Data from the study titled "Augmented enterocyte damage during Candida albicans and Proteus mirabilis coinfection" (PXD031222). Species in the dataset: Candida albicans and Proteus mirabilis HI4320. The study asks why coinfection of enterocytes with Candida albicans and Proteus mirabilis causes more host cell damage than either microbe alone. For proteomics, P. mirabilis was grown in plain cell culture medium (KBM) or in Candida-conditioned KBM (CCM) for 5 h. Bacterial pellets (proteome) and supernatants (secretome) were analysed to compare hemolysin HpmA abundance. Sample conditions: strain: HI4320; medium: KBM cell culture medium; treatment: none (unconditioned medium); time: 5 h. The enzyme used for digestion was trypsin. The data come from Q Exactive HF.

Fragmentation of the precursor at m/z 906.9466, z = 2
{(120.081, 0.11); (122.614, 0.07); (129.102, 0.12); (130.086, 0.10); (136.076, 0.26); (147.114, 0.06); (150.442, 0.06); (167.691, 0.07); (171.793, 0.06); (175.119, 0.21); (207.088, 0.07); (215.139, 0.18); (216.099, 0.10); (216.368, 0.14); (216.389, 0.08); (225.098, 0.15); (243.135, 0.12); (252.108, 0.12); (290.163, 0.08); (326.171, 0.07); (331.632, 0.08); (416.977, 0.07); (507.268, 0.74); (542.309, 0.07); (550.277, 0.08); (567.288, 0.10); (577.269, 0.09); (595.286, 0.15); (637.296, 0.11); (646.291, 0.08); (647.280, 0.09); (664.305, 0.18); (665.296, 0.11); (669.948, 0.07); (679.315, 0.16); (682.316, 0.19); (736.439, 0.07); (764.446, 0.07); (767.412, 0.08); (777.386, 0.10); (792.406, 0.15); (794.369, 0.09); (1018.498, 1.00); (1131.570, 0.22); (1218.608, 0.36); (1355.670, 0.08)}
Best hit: ELTNHSLPEIGDAFGGR, probability 99%
Formula: C78H121N23O27; Monoisotopic mass: 1811.8802 Da; Backbone bonds with an ion: 9 of 16; Protein: Chromosomal replication initiator protein DnaA (dnaA, B4F0U5); Residues: 415-431; Protein's organism: Proteus mirabilis; Measured neutral mass: 1811.879 Da
Peak labels: 175.119 [y1], 507.268 [y5], 679.315 [y7], 792.406 [y8], 1018.498 [y10], 1131.570 [y11], 1218.608 [y12], 1355.670 [y13], 243.135 [b2], 595.286 [b5], 682.316 [b6], 326.171 [b3-H2O], 577.269 [b5-H2O], 664.305 [b6-H2O], 665.296 [b6-NH3], 777.386 [b7-H2O], 215.139 [a2], 567.288 [a5], 207.088 [HS-H2O internal], 216.099 [TN internal], 225.098 [HS internal], 252.108 [NH internal], 120.081 [immonium F]